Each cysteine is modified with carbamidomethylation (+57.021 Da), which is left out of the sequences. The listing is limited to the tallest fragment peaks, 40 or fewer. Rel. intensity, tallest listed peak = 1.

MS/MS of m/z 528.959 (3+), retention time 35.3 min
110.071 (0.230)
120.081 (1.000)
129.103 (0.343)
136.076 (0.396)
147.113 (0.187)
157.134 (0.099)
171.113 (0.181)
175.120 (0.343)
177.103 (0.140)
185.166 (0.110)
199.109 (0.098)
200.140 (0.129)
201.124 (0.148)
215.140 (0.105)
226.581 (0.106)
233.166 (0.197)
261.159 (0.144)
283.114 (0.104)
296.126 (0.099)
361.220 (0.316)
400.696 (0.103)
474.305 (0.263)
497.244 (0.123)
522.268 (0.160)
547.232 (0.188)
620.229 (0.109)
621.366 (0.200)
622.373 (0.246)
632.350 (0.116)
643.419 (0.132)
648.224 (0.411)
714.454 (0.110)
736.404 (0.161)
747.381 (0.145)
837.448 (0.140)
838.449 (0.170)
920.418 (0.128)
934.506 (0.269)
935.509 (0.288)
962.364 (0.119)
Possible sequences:
* SHHPNINAAIELLR | 0.85
* LKDANVDDQIVLNK | 0.05
More than one sequence is compatible with the scan.
Modifications: none
Calculated mass: 1583.8532 Da
Matched intensity: 11%
Backbone bonds with an ion: 4 of 13
Source protein: At3g27180 (At3g27180, B3DNP3)
Species: Arabidopsis thaliana
Identified fragments (best match): 110.071 = H immonium, 175.120 = y1, 400.696 = b7²⁺, 643.419 = y5, 714.454 = y6

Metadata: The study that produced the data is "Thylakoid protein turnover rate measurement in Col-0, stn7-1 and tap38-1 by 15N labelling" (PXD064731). The specimen is from Arabidopsis thaliana. Sample details: strain: Col-0; genotype: wild type; treatment: 15N metabolic labelling. Peptides were generated by digestion with trypsin. Spectra were recorded on Orbitrap Exploris 240 using HCD fragmentation.